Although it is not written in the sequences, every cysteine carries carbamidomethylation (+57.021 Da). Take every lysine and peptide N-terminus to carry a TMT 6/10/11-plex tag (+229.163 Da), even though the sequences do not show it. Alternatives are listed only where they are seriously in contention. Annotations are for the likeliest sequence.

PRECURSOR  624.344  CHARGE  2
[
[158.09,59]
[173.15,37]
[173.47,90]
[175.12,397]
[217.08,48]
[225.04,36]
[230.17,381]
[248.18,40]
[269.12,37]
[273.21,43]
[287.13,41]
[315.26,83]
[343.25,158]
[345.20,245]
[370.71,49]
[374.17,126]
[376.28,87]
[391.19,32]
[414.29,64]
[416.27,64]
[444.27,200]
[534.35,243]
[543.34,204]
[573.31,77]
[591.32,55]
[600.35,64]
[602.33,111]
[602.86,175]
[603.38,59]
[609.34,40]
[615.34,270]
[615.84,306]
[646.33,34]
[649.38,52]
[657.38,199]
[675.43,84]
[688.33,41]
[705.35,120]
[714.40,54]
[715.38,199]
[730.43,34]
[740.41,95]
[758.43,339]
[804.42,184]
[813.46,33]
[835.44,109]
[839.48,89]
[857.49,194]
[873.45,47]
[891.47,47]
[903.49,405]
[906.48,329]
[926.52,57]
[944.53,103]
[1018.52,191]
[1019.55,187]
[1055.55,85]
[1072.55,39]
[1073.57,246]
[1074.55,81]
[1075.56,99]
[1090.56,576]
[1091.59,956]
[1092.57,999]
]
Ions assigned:
903.49  y8
175.12  y1
230.17  whole tag
758.43  b5
615.84  precursor-H2O++ 13C
615.34  precursor-H2O++
1073.57  b8
345.20  b1
543.34  b3
444.27  b2
657.38  b4
857.49  b6
804.42  y7
374.17  y3-NH3
705.35  y6
944.53  b7
740.41  b5-H2O
839.48  b6-H2O
1055.55  b8-H2O
416.27  a2
158.09  y1-NH3
926.52  b7-H2O
591.32  y5
287.13  y2-NH3
688.33  y6-NH3
730.43  a5
391.19  y3
Call: DVVNTVSER 0.99
PTMs: only the fixed ones; Elemental formula: C49[13C]4H91N14[15N]O19; Matched intensity: 45%; Bonds covered: 8 of 8; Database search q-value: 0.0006; Source protein: Intraflagellar transport protein 172 (IFT172, Q5DM57); Protein's organism: Chlamydomonas reinhardtii
Likely also present: IAGEDGTK, charge 2, m/z 624.87; its peaks: y1 376.28, b2 414.29, y3 534.35, y4 649.38, b5 715.38, y6 835.44, b7 873.45, y7 906.48

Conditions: The sample under study is from Chlamydomonas reinhardtii. Conditions of this sample: material: extracellular vesicles from culture medium. The digesting enzyme was trypsin. Peptides were fragmented with HCD and the spectra were recorded on Orbitrap Fusion.